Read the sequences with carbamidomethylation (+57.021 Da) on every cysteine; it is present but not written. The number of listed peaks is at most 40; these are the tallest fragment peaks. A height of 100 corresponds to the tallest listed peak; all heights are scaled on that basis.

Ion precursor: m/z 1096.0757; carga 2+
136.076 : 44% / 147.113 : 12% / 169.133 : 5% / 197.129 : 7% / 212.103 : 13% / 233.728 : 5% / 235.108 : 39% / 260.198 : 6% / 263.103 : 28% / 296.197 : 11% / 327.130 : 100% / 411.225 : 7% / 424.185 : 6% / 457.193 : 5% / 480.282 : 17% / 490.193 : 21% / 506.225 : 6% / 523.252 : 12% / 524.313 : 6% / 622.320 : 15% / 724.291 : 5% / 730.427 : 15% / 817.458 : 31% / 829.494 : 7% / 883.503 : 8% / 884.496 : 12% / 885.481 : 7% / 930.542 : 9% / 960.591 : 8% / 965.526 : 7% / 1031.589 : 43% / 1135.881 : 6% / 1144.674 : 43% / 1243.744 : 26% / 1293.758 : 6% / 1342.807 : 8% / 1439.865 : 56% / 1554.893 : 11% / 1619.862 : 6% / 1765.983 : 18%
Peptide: DFYPNDPVVITISHLGYIK, confident, 99%
Modifications: none | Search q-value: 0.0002 | Precursor neutral mass: 2190.137 Da | Order taken from the database: D1-F2, P4-N5, H14-L15, G16-Y17
Assigned peaks:
136.076: imm Y
147.113: y1
169.133: int(PV-CO)
197.129: int(PV)
212.103: int(PN)
235.108: a2
260.198: y2
263.103: b2
296.197: int(PVV)
327.130: int(PND)
411.225: int(DPVV)
424.185: int(PNDP)
480.282: y4
490.193: int(YPND)
523.252: int(PNDPV)
622.320: int(PNDPVV)
730.427: y6
817.458: y7
883.503: y16^2+
930.542: y8
1031.589: y9
1144.674: y10
1243.744: y11
1342.807: y12
1439.865: y13
1554.893: y14
1765.983: y16

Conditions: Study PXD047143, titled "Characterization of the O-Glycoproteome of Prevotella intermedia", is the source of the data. The sample was obtained from Prevotella intermedia ATCC 25611 = DSM 20706. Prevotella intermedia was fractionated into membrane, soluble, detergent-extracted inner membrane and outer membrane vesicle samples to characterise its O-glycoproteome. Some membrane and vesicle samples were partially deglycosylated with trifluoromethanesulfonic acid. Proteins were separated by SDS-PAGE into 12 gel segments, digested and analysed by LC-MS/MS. Sample details: strain: ATCC 25611. The protease here was trypsin. The experiment used Orbitrap Fusion Lumos as its mass spectrometer.